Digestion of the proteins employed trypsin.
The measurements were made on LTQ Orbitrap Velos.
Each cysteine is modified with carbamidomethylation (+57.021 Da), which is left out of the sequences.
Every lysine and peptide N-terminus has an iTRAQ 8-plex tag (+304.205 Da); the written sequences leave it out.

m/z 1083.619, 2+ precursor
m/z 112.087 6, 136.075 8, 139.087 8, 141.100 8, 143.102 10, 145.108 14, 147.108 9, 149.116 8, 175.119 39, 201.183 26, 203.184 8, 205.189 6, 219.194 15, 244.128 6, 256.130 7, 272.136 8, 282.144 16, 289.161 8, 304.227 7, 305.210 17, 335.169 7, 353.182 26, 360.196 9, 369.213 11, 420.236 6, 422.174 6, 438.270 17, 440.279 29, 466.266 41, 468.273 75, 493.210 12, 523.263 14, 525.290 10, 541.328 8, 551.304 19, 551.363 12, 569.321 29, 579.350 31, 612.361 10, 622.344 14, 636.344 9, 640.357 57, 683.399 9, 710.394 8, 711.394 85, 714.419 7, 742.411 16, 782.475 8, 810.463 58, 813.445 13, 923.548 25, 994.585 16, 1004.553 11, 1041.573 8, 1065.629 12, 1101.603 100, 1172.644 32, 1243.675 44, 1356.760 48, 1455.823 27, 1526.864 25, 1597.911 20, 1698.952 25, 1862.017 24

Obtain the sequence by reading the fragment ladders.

The precursor at m/z 1083.619, charge 2+, has a neutral mass of 2165.223 Da.

We read the y series from the C-terminus, starting from water plus a proton (19.018):
y1 175.119: +156.101 = R
y2 289.161: +114.042 = N
y3 360.196: +71.035 = A
y4 523.263: +163.067 = Y
y5 636.344: +113.081 = L/I
y(n) 1004.553: +368.209 = an unassigned stretch
y(n) 1101.603: +97.050 = P
y(n) 1172.644: +71.041 = A
y(n) 1243.675: +71.031 = A
y(n) 1356.760: +113.085 = L/I
y(n) 1455.823: +99.063 = V
y(n) 1526.864: +71.041 = A
y(n) 1597.911: +71.047 = A
y(n) 1698.952: +101.041 = T
Subtract the last y ion from the whole peptide (MH+): 467.28 = Y with the terminal +304.21

b series, read from the N-terminus, starting from a proton (1.007):
b1 468.273: +467.266 = Y with the terminal +304.21
b2 569.321: +101.048 = T
b3 640.357: +71.036 = A
b4 711.394: +71.037 = A
b5 810.463: +99.069 = V
b6 923.548: +113.085 = L/I
b7 994.585: +71.037 = A
b8 1065.629: +71.044 = A

Sequence with mass gaps: YTAAVLAAP<gap 368.209>LYANR. Leu and Ile weigh the same, so both are written L.

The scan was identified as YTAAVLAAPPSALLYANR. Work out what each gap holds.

The gap of 368.209 is PSAL, calculated 368.206.
Its calculated mass is 2165.215 Da, and the precursor gives 2165.223.

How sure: 99%
Matched peaks: 112.087: imm R-17 | 136.075: imm Y | 175.119: y1 | 244.128: int. TAA | 256.130: int. PSA | 272.136: y2-17 | 282.144: int. PPS | 289.161: y2 | 305.210: tag ion | 353.182: int. APPS | 360.196: y3 | 369.213: int. PSAL | 440.279: a1 | 466.266: int. PPSAL | 468.273: b1 | 523.263: y4 | 541.328: a2 | 551.304: y10^2 | 569.321: b2 | 579.350: int. PPSALL | 612.361: a3 | 622.344: y12^2 | 636.344: y5 | 640.357: b3 | 683.399: a4 | 711.394: b4 | 810.463: b5 | 923.548: b6 | 994.585: b7 | 1004.553: y9 | 1065.629: b8 | 1101.603: y10 | 1172.644: y11 | 1243.675: y12 | 1356.760: y13 | 1455.823: y14 | 1526.864: y15 | 1597.911: y16 | 1698.952: y17